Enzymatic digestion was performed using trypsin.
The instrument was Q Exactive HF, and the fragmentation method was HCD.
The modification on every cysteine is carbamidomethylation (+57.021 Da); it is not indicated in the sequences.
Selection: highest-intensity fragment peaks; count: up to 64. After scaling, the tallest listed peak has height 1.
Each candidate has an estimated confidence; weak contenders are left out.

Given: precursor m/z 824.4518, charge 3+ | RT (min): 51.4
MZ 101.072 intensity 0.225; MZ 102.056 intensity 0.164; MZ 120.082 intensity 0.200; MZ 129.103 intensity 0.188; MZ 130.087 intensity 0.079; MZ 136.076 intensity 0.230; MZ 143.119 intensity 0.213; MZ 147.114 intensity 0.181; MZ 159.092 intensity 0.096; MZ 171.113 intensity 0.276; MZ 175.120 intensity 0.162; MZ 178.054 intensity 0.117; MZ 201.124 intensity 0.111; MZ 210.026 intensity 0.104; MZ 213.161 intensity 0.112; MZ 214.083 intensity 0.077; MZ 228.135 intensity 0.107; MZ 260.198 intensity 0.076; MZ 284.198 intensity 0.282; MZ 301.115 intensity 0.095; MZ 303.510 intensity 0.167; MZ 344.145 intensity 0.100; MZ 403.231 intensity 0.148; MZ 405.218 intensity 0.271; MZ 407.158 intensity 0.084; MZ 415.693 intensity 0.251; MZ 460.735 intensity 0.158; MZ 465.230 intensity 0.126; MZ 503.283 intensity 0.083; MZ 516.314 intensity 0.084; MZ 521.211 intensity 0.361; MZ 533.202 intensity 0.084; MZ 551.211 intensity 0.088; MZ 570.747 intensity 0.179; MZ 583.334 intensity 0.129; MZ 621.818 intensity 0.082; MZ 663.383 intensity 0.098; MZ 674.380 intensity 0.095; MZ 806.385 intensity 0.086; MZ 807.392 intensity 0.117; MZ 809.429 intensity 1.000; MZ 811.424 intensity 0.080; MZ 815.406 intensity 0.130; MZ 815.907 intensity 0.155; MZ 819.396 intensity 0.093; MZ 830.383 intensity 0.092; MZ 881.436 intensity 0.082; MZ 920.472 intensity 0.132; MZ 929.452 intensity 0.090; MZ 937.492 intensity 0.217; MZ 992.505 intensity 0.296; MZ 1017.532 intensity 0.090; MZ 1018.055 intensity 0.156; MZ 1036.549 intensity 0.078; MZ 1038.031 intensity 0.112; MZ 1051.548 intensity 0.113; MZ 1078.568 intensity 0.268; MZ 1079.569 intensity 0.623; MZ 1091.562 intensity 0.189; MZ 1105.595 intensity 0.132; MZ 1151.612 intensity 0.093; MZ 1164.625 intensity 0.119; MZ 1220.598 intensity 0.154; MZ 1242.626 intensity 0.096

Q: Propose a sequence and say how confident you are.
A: AVIITDSDHVILSAVQPETVAHR
Confidence: 99%

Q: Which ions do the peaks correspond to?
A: immonium Q at 101.07, immonium E at 102.06, a2 at 143.12, b2 at 171.11, y1 at 175.12, b3 at 284.20, y7++ at 405.22, y8-NH3++ at 460.74, y5 at 583.33, y7 at 809.43, b8 at 815.41, y8-NH3 at 920.47, y8 at 937.49, y9 at 1036.55, y19++ at 1038.03, b10 at 1051.55, b11 at 1164.63

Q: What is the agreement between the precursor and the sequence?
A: A theoretical m/z of 824.4466 puts the error at +6.3 ppm.

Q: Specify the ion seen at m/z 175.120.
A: For m/z 175.120, the assignment is y1: the last residue (R), charge 1+.

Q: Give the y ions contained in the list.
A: y1, y5, y7, y8, y9 and y19.